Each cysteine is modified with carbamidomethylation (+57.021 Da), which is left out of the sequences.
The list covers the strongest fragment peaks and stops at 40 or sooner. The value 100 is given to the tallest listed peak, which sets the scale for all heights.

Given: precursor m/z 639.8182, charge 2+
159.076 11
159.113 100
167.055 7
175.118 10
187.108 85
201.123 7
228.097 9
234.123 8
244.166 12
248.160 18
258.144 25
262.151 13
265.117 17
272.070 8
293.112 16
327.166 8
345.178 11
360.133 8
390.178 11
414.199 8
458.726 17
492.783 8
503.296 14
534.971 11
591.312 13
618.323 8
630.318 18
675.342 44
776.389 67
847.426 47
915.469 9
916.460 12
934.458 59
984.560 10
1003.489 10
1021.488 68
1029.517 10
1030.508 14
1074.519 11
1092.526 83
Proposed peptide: SVASSATGDQISR, 0.99
Modified residues: none | Formula: C50H87N17O22 | Monoisotopic mass: 1277.6212 Da | Cleavages seen: 10 of 12 | Observed mass: 1277.622 Da
Fragment matches:
int AS 159.076
a2 159.113
y1 175.118
b2 187.108
int IS 201.123
b3 258.144
y2 262.151
b4-H2O 327.166
b4 345.178
b5-H2O 414.199
y9-H2O²⁺ 458.726
y4 503.296
y5 618.323
y6 675.342
y7 776.389
y8 847.426
y9 934.458
y10 1021.488
y11-H2O 1074.519
y11 1092.526

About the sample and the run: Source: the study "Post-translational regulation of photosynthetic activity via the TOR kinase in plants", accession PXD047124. Organism: Nicotiana benthamiana. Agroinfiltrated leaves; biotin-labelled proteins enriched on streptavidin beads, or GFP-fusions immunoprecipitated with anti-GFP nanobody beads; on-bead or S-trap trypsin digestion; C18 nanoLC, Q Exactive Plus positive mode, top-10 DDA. Conditions of this sample: material: leaf. The proteins were cleaved with trypsin. These are HCD spectra.